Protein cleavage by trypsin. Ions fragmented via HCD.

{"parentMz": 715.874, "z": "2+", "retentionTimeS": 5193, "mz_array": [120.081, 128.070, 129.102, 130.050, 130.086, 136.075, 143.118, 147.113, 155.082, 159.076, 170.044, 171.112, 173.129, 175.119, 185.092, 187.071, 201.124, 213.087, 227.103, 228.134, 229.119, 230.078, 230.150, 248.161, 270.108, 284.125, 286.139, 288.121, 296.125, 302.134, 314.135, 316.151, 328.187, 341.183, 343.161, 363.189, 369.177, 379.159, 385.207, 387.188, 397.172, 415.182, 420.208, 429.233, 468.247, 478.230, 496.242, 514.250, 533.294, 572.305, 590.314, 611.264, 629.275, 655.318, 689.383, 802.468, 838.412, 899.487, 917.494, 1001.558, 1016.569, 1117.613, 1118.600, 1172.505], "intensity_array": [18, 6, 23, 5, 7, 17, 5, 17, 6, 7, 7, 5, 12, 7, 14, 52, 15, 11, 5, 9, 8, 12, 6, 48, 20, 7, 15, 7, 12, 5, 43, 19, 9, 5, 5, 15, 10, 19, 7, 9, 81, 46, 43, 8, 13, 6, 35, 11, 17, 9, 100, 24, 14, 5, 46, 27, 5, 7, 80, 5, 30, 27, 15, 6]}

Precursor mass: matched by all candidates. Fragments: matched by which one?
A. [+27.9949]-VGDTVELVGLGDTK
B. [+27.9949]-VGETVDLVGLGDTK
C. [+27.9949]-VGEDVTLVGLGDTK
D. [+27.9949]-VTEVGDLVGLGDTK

B

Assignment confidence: fairly high
Fragment assignments:
  128.070 b1
  129.102 y1-H2O
  130.086 y1-NH3
  143.118 int. GL-CO
  147.113 y1
  159.076 int. GE-CO
  171.112 int. GL
  173.129 int. TV-CO
  185.092 b2
  187.071 int. GE
  201.124 int. TV
  228.134 int. GLG
  229.119 int. DL
  230.150 y2-H2O
  248.161 y2
  270.108 int. GET-H2O
  286.139 a3
  288.121 int. GET
  296.125 b3-H2O
  314.135 b3
  316.151 int. TVD
  328.187 int. VDL
  343.161 int. GLGD
  363.189 y3
  385.207 int. DLVG
  387.188 a4
  397.172 b4-H2O
  415.182 b4
  420.208 y4
  429.233 int. TVDL
  496.242 b5-H2O
  514.250 b5
  533.294 y5
  572.305 y6-H2O
  590.314 y6
  611.264 b6-H2O
  629.275 b6
  689.383 y7
  802.468 y8
  899.487 y9-H2O
  917.494 y9
  1016.569 y10
  1117.613 y11